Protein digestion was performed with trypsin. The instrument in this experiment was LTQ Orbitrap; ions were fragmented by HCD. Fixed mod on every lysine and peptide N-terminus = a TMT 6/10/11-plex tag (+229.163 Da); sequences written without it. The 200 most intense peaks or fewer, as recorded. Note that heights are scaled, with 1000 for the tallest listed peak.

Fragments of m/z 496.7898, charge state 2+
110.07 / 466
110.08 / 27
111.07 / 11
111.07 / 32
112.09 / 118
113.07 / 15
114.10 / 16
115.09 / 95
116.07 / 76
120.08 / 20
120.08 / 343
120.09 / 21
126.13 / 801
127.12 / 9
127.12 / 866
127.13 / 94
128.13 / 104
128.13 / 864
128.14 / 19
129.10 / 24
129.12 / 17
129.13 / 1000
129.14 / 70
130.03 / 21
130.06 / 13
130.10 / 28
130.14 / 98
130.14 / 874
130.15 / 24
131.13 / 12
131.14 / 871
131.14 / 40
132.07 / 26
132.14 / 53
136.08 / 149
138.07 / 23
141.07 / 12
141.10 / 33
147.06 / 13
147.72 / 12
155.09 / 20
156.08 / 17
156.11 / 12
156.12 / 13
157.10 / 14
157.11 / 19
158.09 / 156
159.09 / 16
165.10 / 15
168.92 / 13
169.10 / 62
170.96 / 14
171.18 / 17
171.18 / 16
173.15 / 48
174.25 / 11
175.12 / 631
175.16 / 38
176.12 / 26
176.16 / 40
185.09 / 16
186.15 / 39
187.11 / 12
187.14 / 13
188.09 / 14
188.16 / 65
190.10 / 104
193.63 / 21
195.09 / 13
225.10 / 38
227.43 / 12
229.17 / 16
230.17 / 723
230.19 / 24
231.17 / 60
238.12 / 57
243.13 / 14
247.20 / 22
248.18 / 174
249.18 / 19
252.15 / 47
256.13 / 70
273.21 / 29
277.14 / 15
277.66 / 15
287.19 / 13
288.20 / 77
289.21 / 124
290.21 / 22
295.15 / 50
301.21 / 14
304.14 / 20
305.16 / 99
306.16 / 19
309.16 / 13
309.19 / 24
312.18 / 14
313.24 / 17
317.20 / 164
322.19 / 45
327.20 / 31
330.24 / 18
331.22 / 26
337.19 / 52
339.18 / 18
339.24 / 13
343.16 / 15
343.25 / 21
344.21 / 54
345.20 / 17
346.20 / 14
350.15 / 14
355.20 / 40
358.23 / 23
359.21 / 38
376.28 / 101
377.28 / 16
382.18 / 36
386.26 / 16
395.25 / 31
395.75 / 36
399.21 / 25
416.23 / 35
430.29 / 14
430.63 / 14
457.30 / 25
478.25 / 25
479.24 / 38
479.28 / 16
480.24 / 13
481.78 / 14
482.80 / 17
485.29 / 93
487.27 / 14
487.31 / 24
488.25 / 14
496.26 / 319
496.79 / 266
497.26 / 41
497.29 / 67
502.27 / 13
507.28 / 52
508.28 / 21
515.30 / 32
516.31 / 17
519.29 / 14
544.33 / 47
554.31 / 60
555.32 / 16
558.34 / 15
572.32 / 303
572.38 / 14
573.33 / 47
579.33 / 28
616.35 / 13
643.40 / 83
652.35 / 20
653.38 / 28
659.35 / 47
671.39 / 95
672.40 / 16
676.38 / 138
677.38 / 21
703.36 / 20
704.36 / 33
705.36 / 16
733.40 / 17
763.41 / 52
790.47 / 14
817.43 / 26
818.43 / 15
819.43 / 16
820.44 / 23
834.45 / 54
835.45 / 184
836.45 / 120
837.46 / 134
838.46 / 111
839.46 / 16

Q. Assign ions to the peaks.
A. 175.12 = y1 | 322.19 = y2 | 579.33 = y5 | 676.38 = y6 | 317.20 = b1 | 485.29 = b3 | 572.32 = b4 | 671.39 = b5 | 157.11 = y1-H2O | 158.09 = y1-NH3 | 305.16 = y2-NH3 | 659.35 = y6-NH3 | 554.31 = b4-H2O | 653.38 = b5-H2O | 289.21 = a1 | 386.26 = a2 | 457.30 = a3 | 544.33 = a4 | 643.40 = a5 | 496.79 = precursor^2 | 238.12 = internal PAS-H2O | 256.13 = internal PAS | 355.20 = internal PASV | 502.27 = internal PASVF | 112.09 = Imm-R-NH3 | 120.08 = Imm-F | 230.17 = tag ion | 126.13 = tag reporter | 127.12 = tag reporter | 127.12 = tag reporter | 127.13 = tag reporter | 128.13 = tag reporter | 128.13 = tag reporter | 128.14 = tag reporter | 129.13 = tag reporter | 129.14 = tag reporter | 130.14 = tag reporter | 130.14 = tag reporter | 130.15 = tag reporter | 131.13 = tag reporter | 131.14 = tag reporter | 131.14 = tag reporter | 132.14 = tag reporter iso1 | 176.12 = y1 iso1 | 231.17 = tag ion iso1 | 290.21 = a1 iso1 | 306.16 = y2-NH3 iso1 | 497.29 = precursor^2 iso1 | 573.33 = b4 iso1 | 672.40 = b5 iso1 | 677.38 = y6 iso1

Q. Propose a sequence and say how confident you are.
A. {"SPASVFR": 0.95}

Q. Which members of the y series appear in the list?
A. y1, y2, y5 and y6.

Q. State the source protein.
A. UPF0711 protein C18orf21 (C18orf21, Q32NC0), residues 158 to 164.

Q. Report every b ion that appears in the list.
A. b1, b3, b4 and b5.